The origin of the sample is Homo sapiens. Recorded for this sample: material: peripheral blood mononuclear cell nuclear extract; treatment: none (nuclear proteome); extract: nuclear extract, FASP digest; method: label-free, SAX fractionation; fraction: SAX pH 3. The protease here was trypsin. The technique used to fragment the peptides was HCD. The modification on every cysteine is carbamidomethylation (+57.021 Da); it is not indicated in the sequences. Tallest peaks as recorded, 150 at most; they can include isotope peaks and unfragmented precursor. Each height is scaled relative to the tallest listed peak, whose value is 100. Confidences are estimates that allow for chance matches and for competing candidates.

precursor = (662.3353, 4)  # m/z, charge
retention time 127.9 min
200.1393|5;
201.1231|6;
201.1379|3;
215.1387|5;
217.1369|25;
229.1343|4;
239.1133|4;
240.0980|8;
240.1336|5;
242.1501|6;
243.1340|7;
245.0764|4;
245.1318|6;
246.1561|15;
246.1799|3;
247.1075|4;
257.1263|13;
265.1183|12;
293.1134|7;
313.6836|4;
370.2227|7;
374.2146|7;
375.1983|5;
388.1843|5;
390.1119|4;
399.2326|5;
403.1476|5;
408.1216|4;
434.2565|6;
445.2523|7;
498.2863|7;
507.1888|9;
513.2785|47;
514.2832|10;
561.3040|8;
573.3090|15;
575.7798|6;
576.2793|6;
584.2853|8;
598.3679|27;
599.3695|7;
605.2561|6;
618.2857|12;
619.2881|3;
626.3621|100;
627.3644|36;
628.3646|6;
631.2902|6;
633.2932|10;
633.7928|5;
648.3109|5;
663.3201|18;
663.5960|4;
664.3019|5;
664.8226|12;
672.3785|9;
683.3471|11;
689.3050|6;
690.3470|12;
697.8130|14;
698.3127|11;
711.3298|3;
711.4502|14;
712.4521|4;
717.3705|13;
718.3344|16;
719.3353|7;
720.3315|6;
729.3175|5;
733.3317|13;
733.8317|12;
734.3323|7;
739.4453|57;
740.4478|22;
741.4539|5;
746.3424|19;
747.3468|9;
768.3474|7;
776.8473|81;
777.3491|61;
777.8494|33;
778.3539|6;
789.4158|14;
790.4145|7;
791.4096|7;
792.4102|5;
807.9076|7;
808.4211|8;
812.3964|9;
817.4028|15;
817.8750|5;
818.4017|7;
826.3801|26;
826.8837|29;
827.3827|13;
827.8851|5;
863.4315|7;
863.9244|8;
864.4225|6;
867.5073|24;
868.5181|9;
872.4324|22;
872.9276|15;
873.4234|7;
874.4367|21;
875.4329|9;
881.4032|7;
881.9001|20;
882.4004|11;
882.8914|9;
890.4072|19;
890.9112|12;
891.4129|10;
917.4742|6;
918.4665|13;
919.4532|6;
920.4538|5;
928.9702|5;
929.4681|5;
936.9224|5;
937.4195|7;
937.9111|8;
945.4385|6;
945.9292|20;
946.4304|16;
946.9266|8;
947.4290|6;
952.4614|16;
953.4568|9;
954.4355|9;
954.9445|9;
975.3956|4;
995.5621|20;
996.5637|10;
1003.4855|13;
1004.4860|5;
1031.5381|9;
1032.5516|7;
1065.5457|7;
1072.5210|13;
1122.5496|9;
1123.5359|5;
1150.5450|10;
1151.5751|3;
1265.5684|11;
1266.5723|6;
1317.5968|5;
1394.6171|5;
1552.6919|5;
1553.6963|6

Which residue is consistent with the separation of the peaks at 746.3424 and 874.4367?
A gap of 128.0943 fits lysine (K), residue mass 128.0950.

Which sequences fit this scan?
RLENLLQQVSAEDFEKQNEEAR
Assignment confidence: 0.99

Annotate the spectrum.
b5 (626.3621), y13^2 (776.8473), y13^2 isotope (777.3491), b6 (739.4453), b4 (513.2785), b5 isotope (627.3644), y13^2 2nd isotope (777.8494), y14^2 isotope (826.8837), a5 (598.3679), y14^2 (826.3801), b7 (867.5073), b6 isotope (740.4478), y7 (874.4367), y15-NH3^2 (881.9001), y16-NH3^2 (945.9292), b8 (995.5621), y15^2 (890.4072), y6 (746.3424), y16-NH3^2 isotope (946.4304), y2 (246.1561), y11^2 (697.8130), a6 (711.4502), y8 (1003.4855), y12^2 (733.3317), int(QQ) (257.1263), y14^2 2nd isotope (827.3827), y5 (618.2857), y12^2 isotope (733.8317), y15^2 isotope (890.9112), y11^2 isotope (698.3127), y10 (1265.5684), y15-NH3^2 isotope (882.4004), y15^2 2nd isotope (891.4129), y9 (1150.5450), b8 isotope (996.5637), b4 isotope (514.2832), y10^2 (633.2932), y7 isotope (875.4329), y6 isotope (747.3468), y16^2 (954.4355), b7 isotope (868.5181), y16^2 isotope (954.9445), y16-NH3^2 2nd isotope (946.9266), y12^2 2nd isotope (734.3323), int(LE) (243.1340), a5 isotope (599.3695), b8^2 (498.2863), y15-H2O^2 (881.4032), b6^2 (370.2227), y16-H2O^2 (945.4385), y9^2 (575.7798), y13 isotope (1553.6963), y9^2 isotope (576.2793), y16-NH3^2 3rd isotope (947.4290), y10 isotope (1266.5723), y11-NH3^2 (689.3050), b5 2nd isotope (628.3646), y13^2 3rd isotope (778.3539), b7^2 (434.2565), int(LQ) (242.1501), y8 isotope (1004.4860), b3 (399.2326), int(LE-CO) (215.1387), y13 (1552.6919), y3 (375.1983), y6-NH3 (729.3175), y10^2 isotope (633.7928), y14^2 3rd isotope (827.8851), y14-NH3^2 (817.8750), int(SAED) (403.1476), y11 (1394.6171), b6 2nd isotope (741.4539), b5^2 (313.6836), a6 isotope (712.4521), int(ED) (245.0764), y5 isotope (619.2881)

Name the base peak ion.
The signal at m/z 626.3621 corresponds to b5, namely the first 5 residues (RLENL), charge 1+.

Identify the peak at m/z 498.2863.
m/z 498.2863 is assigned as b8^2, that is, the first 8 residues (RLENLLQQ), charge 2+.

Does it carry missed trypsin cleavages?
2 missed: after R1 and K16.